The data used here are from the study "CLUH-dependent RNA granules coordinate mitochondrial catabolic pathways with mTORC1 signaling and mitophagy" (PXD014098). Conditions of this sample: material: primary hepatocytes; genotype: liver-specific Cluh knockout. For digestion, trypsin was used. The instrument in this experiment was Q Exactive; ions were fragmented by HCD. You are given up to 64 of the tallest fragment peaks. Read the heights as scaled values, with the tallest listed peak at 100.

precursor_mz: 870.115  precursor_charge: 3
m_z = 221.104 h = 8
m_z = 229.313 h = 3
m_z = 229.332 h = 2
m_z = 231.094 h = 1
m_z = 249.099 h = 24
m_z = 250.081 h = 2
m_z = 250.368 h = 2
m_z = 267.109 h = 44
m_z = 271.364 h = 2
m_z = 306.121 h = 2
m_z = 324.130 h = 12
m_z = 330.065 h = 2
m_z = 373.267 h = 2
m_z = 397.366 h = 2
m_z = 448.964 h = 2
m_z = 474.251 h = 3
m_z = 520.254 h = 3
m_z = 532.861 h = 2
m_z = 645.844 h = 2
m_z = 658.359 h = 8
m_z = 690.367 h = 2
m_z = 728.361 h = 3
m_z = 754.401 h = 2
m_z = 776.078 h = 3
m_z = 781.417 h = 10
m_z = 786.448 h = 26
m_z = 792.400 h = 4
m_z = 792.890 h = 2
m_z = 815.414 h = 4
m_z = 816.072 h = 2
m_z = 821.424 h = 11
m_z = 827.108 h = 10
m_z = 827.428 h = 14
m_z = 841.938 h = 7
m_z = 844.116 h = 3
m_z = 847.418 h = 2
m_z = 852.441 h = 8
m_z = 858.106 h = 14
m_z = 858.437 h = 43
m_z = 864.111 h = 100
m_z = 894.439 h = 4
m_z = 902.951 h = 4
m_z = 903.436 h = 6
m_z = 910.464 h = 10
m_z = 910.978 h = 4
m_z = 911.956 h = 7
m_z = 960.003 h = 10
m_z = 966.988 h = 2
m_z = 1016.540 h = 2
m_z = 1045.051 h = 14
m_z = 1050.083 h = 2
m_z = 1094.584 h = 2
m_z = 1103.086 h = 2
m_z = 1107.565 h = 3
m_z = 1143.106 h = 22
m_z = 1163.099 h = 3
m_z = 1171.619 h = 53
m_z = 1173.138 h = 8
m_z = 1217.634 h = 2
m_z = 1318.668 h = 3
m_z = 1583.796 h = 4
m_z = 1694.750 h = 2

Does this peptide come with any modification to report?
No.

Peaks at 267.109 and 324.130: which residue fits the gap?
Gap of 57.021 observed, consistent with residue mass 57.021 for glycine (G).

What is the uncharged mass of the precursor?
Using (m/z − 1.00728) × 3, the mass is 2607.323 Da.

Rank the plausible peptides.
EHGPVGLVHVGAHTNTTDKPREEK
Posterior probability: 0.99

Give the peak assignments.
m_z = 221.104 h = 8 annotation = ?
m_z = 229.313 h = 3 annotation = ?
m_z = 229.332 h = 2 annotation = ?
m_z = 231.094 h = 1 annotation = ?
m_z = 249.099 h = 24 annotation = b2-H2O
m_z = 250.081 h = 2 annotation = ?
m_z = 250.368 h = 2 annotation = ?
m_z = 267.109 h = 44 annotation = b2
m_z = 271.364 h = 2 annotation = ?
m_z = 306.121 h = 2 annotation = b3-H2O
m_z = 324.130 h = 12 annotation = b3
m_z = 330.065 h = 2 annotation = ?
m_z = 373.267 h = 2 annotation = ?
m_z = 397.366 h = 2 annotation = ?
m_z = 448.964 h = 2 annotation = ?
m_z = 474.251 h = 3 annotation = ?
m_z = 520.254 h = 3 annotation = b5
m_z = 532.861 h = 2 annotation = ?
m_z = 645.844 h = 2 annotation = b13^2+
m_z = 658.359 h = 8 annotation = y5
m_z = 690.367 h = 2 annotation = b7
m_z = 728.361 h = 3 annotation = y12^2+
m_z = 754.401 h = 2 annotation = ?
m_z = 776.078 h = 3 annotation = ?
m_z = 781.417 h = 10 annotation = y22^3+
m_z = 786.448 h = 26 annotation = y6
m_z = 792.400 h = 4 annotation = y14^2+
m_z = 792.890 h = 2 annotation = ?
m_z = 815.414 h = 4 annotation = ?
m_z = 816.072 h = 2 annotation = ?
m_z = 821.424 h = 11 annotation = ?
m_z = 827.108 h = 10 annotation = y23^3+
m_z = 827.428 h = 14 annotation = ?
m_z = 841.938 h = 7 annotation = y15^2+
m_z = 844.116 h = 3 annotation = ?
m_z = 847.418 h = 2 annotation = ?
m_z = 852.441 h = 8 annotation = ?
m_z = 858.106 h = 14 annotation = ?
m_z = 858.437 h = 43 annotation = ?
m_z = 864.111 h = 100 annotation = parent-H2O^3+
m_z = 894.439 h = 4 annotation = ?
m_z = 902.951 h = 4 annotation = b18-H2O^2+
m_z = 903.436 h = 6 annotation = b18-NH3^2+
m_z = 910.464 h = 10 annotation = y16^2+
m_z = 910.978 h = 4 annotation = ?
m_z = 911.956 h = 7 annotation = b18^2+
m_z = 960.003 h = 10 annotation = y17^2+
m_z = 966.988 h = 2 annotation = b19-H2O^2+
m_z = 1016.540 h = 2 annotation = y18^2+
m_z = 1045.051 h = 14 annotation = y19^2+
m_z = 1050.083 h = 2 annotation = ?
m_z = 1094.584 h = 2 annotation = y20^2+
m_z = 1103.086 h = 2 annotation = ?
m_z = 1107.565 h = 3 annotation = ?
m_z = 1143.106 h = 22 annotation = y21^2+
m_z = 1163.099 h = 3 annotation = y22-NH3^2+
m_z = 1171.619 h = 53 annotation = y22^2+
m_z = 1173.138 h = 8 annotation = ?
m_z = 1217.634 h = 2 annotation = y10
m_z = 1318.668 h = 3 annotation = y11
m_z = 1583.796 h = 4 annotation = y14
m_z = 1694.750 h = 2 annotation = ?